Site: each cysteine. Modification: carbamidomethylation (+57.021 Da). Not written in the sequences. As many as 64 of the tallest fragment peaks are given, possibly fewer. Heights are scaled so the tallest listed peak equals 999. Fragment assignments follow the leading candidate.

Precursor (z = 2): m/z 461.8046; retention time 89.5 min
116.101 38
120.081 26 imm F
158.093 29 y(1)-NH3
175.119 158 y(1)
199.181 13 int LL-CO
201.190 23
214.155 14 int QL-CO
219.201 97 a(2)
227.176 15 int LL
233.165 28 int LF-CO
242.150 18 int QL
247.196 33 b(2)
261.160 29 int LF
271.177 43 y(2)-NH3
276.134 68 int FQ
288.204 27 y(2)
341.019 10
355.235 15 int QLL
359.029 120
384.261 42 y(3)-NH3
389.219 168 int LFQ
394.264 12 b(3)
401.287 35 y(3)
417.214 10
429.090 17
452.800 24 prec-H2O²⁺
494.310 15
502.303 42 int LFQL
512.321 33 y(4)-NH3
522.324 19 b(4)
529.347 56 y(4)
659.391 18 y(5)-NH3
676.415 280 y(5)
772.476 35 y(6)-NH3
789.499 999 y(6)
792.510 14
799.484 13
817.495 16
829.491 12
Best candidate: [Dimethyl:2H(4)]-TLFQLLR - 90%
Error: -0.3 ppm
Explained intensity: 89%
Backbone bonds with an ion: 6 of 6
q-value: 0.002
Protein's organism: Mus musculus

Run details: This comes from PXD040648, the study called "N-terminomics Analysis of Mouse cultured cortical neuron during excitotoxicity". Source organism: Mus musculus. The sample: strain: C57BL/6; material: primary cortical neurons (embryonic, 7 days in vitro); medium: neurobasal medium with B27; extract: N-terminal peptide enrichment (TAILS); fraction: fraction 2. The peptides come from proteins digested with trypsin. Mass spectrometer: LTQ Orbitrap. Fragmentation method: HCD.